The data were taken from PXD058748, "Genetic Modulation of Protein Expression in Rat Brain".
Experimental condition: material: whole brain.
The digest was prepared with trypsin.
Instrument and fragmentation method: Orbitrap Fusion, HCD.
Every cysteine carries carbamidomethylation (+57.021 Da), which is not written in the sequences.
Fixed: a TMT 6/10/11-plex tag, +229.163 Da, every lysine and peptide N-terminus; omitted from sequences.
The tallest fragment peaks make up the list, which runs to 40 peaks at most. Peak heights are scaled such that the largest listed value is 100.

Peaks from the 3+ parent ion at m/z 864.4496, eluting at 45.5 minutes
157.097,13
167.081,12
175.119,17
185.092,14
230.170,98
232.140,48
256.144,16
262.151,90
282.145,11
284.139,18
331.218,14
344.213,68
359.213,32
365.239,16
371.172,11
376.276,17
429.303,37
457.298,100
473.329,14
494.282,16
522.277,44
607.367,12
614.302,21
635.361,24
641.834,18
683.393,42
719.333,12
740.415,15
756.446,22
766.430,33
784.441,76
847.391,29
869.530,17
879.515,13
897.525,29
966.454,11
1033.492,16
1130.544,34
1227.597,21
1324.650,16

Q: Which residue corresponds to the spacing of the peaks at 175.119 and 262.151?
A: Spacing 87.032 -> serine (S), residue mass 87.032.

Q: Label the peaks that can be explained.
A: 457.298 b2, 230.170 intact tag, 262.151 y2, 784.441 b5, 344.213 b1, 683.393 b4, 429.303 a2, 1130.544 y12, 766.430 b5-18, 847.391 y9, 897.525 b6, 756.446 a5, 614.302 y13^2+, 1227.597 y13, 284.139 internal-PW, 869.530 a6, 175.119 y1, 256.144 internal-PW-28, 1033.492 y11, 1324.650 y14, 185.092 internal-SP, 157.097 internal-VG, 879.515 b6-18, 167.081 internal-SP-18, 719.333 y7, 371.172 internal-PWS, 282.145 internal-SPP

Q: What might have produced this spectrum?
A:
- NLPETIPWSPPPSVGASGTPDSR [99%]

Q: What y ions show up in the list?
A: y1, y2, y7, y9, y11, y12, y13 and y14.